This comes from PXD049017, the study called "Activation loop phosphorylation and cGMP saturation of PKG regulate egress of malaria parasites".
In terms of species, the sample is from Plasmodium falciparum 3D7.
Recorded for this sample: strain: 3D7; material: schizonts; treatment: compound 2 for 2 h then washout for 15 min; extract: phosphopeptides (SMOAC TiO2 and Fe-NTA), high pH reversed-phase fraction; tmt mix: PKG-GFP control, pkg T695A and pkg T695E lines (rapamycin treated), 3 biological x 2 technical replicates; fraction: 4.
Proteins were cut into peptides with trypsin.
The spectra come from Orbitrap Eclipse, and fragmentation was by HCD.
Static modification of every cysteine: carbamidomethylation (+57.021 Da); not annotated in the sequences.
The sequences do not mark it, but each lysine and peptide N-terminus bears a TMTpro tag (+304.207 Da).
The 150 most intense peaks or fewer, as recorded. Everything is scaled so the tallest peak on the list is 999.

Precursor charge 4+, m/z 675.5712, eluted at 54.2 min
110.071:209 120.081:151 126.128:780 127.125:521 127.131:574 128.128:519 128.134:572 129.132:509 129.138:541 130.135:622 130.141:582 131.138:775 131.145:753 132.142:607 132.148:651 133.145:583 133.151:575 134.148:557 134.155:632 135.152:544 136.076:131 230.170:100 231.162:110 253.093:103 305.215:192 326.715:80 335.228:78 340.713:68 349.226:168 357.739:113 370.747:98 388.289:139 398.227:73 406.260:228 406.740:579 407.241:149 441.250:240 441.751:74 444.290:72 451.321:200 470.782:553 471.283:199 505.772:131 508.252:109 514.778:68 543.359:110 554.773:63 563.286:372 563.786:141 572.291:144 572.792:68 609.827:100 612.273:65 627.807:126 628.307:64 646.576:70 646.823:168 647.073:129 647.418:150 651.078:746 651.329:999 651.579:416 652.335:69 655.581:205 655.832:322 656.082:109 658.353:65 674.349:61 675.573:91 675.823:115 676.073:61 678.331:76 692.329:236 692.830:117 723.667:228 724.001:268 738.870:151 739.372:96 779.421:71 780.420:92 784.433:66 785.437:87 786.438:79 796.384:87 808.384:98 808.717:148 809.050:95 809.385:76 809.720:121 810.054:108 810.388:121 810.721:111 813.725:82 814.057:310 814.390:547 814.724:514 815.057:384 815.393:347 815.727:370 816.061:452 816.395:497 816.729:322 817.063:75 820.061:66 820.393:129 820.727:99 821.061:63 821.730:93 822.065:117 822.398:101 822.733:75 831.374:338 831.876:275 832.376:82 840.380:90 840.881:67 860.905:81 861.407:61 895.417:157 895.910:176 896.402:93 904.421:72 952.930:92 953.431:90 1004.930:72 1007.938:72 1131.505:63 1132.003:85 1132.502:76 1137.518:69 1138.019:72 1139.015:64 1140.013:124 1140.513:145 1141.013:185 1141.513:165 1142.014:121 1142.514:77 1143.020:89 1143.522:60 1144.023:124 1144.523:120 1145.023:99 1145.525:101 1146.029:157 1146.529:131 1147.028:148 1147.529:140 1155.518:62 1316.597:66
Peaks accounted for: y1 = 451.321; y4(2+) = 406.260; y5(2+) = 470.782; y7(2+) = 609.827; y9(2+) = 738.870; y10(2+) = 796.384; y11(2+) = 860.905; b1(2+) = 231.162; b3(2+) = 349.226; b4(2+) = 406.740; b7(2+) = 612.273; y3-NH3 = 647.418; y12-H3PO4(2+) = 895.417; y13-H3PO4(2+) = 952.930; b2-NH3 = 543.359; b3-NH3(2+) = 340.713; b4-NH3(2+) = 398.227; b5-H3PO4(2+) = 441.250; b6-H3PO4(2+) = 505.772; b7-H3PO4(2+) = 563.286; b8-H3PO4(2+) = 627.807; b9-H3PO4(2+) = 692.329; b11-H3PO4(2+) = 831.374; precursor-H3PO4(4+) = 651.078; precursor(4+) = 675.573; HD internal = 253.093; imm. H = 110.071; imm. F = 120.081; imm. Y = 136.076; tag ion = 305.215; reporter = 126.128; reporter = 127.125; reporter = 127.131; reporter = 128.128; reporter = 128.134; reporter = 129.132; reporter = 129.138; reporter = 130.135; reporter = 130.141; reporter = 131.138; reporter = 131.145; reporter = 132.142; reporter = 132.148; reporter = 133.145; reporter = 133.151; reporter = 134.148; reporter = 134.155; reporter = 135.152; b4(2+) iso1 = 407.241; b5-H3PO4(2+) iso1 = 441.751; y5(2+) iso1 = 471.283; b7-H3PO4(2+) iso1 = 563.786; b8-H3PO4(2+) iso1 = 628.307; precursor-H3PO4(4+) iso1 = 651.329; precursor-H3PO4(4+) iso2 = 651.579; precursor(4+) iso1 = 675.823; precursor(4+) iso2 = 676.073; b9-H3PO4(2+) iso1 = 692.830; y9(2+) iso1 = 739.372; b11-H3PO4(2+) iso1 = 831.876; b11-H3PO4(2+) iso2 = 832.376; y11(2+) iso1 = 861.407; y13-H3PO4(2+) iso1 = 953.431
Possible identities:
* RVHDS[+79.9663]EDEEYDEFGRK (high, 99%)
Modifications: phosphorylation on S5
Formula: C100[13C]14H174N27[15N]4O42P
Bond coverage: 10 of 15
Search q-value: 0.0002
Observed mass: 2698.256 Da
Order taken from the database: V2-H3, Y10-D11, F13-R15